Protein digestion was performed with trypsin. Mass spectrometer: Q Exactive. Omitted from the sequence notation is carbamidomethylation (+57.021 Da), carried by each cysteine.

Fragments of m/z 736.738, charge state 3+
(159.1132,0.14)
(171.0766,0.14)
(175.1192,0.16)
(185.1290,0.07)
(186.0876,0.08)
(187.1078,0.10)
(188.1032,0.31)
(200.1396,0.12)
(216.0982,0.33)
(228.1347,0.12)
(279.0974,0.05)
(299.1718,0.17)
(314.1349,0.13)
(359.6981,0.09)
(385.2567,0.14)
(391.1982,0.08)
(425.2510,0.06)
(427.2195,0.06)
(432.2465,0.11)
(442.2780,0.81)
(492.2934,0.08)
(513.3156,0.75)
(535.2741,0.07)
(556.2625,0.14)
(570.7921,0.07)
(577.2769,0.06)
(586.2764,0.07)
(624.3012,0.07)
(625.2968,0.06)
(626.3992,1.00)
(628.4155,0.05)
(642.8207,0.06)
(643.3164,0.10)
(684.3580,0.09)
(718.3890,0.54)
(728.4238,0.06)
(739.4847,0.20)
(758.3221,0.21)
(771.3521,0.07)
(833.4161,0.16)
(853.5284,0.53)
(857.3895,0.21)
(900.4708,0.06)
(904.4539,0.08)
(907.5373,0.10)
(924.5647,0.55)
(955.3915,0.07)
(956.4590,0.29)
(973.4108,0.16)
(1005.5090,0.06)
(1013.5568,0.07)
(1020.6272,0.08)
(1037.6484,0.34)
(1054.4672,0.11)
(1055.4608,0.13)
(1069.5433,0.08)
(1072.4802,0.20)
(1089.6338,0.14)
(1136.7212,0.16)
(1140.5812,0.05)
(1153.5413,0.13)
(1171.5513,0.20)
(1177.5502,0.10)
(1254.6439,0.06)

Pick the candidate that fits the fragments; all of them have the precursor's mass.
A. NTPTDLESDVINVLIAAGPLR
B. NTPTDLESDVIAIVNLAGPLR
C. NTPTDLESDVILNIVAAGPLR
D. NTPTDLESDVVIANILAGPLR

NTPTDLESDVVIANILAGPLR, labeled D. The number of matched b and y ions is 9 for A, 10 for B, 9 for C and 15 for D.

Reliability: 99%
What each peak is: y6 (626.3992) | y4 (442.2780) | y5 (513.3156) | y9 (924.5647) | y8 (853.5284) | y10 (1037.6484) | b2 (216.0982) | a2 (188.1032) | b11 (1171.5513) | y7 (739.4847) | b10 (1072.4802) | int(IAN) (299.1718) | b9 (973.4108) | y1 (175.1192) | y11 (1136.7212) | int(PTDLE) (556.2625) | y3 (385.2567) | b11-H2O (1153.5413) | b10-NH3 (1055.4608) | int(PTD) (314.1349) | int(NI-CO) (200.1396) | int(NI) (228.1347) | b10-H2O (1054.4672) | y9-NH3 (907.5373) | y10-NH3 (1020.6272) | int(AN) (186.0876) | b6-H2O (624.3012) | int(IA) (185.1290) | b7 (771.3521) | int(PTDL) (427.2195) | y4-NH3 (425.2510)